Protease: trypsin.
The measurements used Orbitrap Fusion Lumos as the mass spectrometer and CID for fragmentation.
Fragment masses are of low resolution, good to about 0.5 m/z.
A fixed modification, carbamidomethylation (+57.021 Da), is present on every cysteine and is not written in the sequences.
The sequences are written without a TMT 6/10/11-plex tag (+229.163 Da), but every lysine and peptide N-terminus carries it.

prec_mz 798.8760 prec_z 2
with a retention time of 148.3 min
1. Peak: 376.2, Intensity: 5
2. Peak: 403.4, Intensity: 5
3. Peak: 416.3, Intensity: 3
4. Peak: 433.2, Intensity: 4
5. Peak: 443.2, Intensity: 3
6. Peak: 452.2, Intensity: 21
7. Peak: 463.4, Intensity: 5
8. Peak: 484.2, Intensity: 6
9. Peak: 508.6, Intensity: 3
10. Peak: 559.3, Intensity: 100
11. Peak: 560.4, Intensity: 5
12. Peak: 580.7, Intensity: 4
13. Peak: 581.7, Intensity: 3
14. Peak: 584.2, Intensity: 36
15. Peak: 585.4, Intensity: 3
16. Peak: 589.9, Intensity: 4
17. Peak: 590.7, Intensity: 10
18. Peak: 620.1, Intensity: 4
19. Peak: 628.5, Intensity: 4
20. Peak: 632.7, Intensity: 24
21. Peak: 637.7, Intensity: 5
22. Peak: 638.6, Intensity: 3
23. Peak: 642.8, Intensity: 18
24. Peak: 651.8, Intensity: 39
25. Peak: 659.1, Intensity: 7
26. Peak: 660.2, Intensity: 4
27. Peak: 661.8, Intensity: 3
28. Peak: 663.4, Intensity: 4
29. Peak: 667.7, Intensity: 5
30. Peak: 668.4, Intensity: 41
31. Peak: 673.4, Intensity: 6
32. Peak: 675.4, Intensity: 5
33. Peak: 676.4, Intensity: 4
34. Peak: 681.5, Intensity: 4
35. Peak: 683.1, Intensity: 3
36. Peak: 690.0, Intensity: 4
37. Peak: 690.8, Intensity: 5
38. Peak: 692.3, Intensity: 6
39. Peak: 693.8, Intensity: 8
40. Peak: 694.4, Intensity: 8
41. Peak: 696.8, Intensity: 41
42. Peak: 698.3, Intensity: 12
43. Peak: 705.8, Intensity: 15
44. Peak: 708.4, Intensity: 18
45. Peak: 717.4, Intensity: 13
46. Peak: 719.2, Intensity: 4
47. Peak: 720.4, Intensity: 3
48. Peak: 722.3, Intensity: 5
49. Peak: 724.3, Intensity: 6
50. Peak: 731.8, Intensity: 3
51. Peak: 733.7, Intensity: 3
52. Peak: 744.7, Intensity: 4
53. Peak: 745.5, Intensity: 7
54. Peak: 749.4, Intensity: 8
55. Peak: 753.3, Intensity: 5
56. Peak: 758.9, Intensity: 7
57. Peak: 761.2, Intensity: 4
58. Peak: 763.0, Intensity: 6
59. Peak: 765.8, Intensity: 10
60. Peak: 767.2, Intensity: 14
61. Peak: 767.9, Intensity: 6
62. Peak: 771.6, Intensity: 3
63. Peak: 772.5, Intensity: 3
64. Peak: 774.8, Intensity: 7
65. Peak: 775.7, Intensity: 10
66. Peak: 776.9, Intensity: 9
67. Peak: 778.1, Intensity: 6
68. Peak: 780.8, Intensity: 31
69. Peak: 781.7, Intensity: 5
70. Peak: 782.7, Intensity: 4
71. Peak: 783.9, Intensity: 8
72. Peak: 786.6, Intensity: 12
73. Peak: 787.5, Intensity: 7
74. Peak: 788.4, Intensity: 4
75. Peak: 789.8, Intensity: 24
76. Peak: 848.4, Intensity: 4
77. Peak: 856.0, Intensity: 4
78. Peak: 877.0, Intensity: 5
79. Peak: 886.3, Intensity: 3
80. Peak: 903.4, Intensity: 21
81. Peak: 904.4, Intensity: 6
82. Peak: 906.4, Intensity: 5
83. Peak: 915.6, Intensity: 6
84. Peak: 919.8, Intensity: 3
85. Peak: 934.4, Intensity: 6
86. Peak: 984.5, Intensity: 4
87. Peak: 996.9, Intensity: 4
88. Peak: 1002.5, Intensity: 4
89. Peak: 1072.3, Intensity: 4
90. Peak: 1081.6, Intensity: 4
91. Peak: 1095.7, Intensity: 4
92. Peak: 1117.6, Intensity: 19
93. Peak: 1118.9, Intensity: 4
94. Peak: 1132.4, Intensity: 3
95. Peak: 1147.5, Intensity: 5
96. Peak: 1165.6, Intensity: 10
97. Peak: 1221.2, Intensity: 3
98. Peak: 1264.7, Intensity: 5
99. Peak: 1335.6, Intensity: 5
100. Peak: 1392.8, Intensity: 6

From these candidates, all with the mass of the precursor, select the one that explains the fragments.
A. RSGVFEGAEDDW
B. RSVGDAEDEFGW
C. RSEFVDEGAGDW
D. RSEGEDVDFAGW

D, peptide RSEGEDVDFAGW. Matched b and y ions per candidate: 5 for A, 6 for B, 4 for C and 14 for D.

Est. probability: 99%
Peak identities: [(452.2, "b6^2"), (559.3, "b8^2"), (584.2, "b3-H2O"), (632.7, "b9^2"), (668.4, "b10^2"), (694.4, "y6"), (696.8, "b11^2"), (789.8, "precursor-H2O^2"), (886.3, "b6-NH3"), (903.4, "b6"), (904.4, "b6 iso1"), (984.5, "b7-H2O"), (1002.5, "b7"), (1117.6, "b8"), (1264.7, "b9"), (1335.6, "b10"), (1392.8, "b11")]